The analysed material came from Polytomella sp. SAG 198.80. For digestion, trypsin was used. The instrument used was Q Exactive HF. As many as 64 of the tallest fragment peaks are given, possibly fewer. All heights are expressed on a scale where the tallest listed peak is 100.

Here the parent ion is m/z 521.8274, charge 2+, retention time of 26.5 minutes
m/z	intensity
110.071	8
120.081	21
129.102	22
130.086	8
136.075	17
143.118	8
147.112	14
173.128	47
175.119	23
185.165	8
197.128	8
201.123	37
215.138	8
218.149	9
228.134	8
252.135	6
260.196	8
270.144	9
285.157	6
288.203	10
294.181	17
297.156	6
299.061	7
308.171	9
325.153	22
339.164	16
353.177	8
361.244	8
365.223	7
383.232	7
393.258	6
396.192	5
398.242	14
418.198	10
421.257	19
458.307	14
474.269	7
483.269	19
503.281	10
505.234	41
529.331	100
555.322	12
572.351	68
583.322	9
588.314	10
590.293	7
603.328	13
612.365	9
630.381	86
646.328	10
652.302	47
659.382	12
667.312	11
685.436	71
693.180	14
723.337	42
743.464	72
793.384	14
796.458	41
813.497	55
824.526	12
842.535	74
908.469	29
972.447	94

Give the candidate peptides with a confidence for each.
SIVITPATLK
Confidence: 99%

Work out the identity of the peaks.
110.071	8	none
120.081	21	none
129.102	22	y1-H2O
130.086	8	y1-NH3
136.075	17	none
143.118	8	none
147.112	14	y1
173.128	47	a2
175.119	23	none
185.165	8	none
197.128	8	none
201.123	37	b2
215.138	8	none
218.149	9	none
228.134	8	none
252.135	6	int(TPA-H2O)
260.196	8	y2
270.144	9	int(TPA)
285.157	6	none
288.203	10	none
294.181	17	none
297.156	6	none
299.061	7	none
308.171	9	none
325.153	22	none
339.164	16	none
353.177	8	none
361.244	8	y3
365.223	7	none
383.232	7	none
393.258	6	none
396.192	5	none
398.242	14	none
418.198	10	none
421.257	19	none
458.307	14	none
474.269	7	none
483.269	19	none
503.281	10	none
505.234	41	none
529.331	100	y5
555.322	12	none
572.351	68	none
583.322	9	none
588.314	10	none
590.293	7	none
603.328	13	none
612.365	9	y6-H2O
630.381	86	y6
646.328	10	none
652.302	47	none
659.382	12	none
667.312	11	none
685.436	71	none
693.180	14	none
723.337	42	none
743.464	72	y7
793.384	14	none
796.458	41	none
813.497	55	none
824.526	12	y8-H2O
842.535	74	y8
908.469	29	none
972.447	94	none
Another precursor seems to contribute: EVQINGLIR/2 at m/z 521.31, with y1 175.119, y2 288.203, y4 458.307, y5 572.351, y6 685.436, y7 813.497